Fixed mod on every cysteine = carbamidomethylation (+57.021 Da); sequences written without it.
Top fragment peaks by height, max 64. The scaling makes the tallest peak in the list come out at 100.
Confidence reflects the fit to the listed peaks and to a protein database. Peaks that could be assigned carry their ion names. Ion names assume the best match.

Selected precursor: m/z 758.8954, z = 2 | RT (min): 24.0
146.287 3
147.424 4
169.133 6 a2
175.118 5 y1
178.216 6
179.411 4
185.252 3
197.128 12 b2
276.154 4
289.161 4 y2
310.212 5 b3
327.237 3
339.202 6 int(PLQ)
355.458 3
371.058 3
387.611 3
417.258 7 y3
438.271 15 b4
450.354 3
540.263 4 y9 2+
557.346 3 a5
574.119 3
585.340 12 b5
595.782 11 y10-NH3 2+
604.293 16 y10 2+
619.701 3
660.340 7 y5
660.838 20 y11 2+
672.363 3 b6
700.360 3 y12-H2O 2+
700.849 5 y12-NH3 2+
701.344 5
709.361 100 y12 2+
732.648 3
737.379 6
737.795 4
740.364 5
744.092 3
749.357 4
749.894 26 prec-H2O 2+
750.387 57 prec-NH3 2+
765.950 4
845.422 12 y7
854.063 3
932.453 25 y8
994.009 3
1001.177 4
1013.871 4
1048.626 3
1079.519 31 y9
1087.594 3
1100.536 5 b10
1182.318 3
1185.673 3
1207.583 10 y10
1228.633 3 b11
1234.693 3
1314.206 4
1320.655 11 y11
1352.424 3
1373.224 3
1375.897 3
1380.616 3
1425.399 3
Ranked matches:
1) VPLQFSGQNEKNR	0.99
Mods: none
Molecular formula: C65H105N21O21
Theoretical neutral mass: 1515.7794 Da
Mass error: -2.1 ppm
Explained intensity: 77%
Residues whose order the peaks leave open: G7-Q8, N9-E10

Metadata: Recorded for this sample: run type: standard. How were the ions fragmented? By HCD. These are synthetic peptides, not a digest.